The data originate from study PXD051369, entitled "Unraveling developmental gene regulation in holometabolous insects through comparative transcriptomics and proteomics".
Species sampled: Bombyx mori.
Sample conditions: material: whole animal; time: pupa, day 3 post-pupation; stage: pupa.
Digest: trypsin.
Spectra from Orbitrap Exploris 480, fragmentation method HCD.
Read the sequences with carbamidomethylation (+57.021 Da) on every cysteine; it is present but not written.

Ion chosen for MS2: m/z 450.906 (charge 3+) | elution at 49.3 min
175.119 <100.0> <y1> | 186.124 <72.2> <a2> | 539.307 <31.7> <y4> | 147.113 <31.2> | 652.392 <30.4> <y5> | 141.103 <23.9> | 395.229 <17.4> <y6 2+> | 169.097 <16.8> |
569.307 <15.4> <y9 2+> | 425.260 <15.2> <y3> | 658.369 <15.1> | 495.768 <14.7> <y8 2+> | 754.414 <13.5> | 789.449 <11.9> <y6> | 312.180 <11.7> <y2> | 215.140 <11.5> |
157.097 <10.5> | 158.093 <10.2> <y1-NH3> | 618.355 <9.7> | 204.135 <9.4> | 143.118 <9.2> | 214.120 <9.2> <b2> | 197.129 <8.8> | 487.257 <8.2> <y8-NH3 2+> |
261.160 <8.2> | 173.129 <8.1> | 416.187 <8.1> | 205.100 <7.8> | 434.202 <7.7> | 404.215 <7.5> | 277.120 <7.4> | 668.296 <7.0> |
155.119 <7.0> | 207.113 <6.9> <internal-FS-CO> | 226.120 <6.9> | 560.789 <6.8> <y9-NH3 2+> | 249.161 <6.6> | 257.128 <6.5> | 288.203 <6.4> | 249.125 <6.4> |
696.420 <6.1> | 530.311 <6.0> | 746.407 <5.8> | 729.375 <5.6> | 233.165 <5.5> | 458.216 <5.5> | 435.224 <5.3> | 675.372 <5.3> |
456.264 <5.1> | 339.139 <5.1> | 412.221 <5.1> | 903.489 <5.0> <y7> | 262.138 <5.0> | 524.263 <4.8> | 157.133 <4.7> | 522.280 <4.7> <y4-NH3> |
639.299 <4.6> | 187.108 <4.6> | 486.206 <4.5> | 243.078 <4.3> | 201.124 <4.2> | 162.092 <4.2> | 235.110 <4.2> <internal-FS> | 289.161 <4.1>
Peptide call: NVFSNHLNIHR
Confidence in the match: 99%
Modified residues: none
Calculated mass: 1349.6953 Da
Matched intensity: 51%
Bond coverage: 9 of 10
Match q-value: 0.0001
Order taken from the database: N1-V2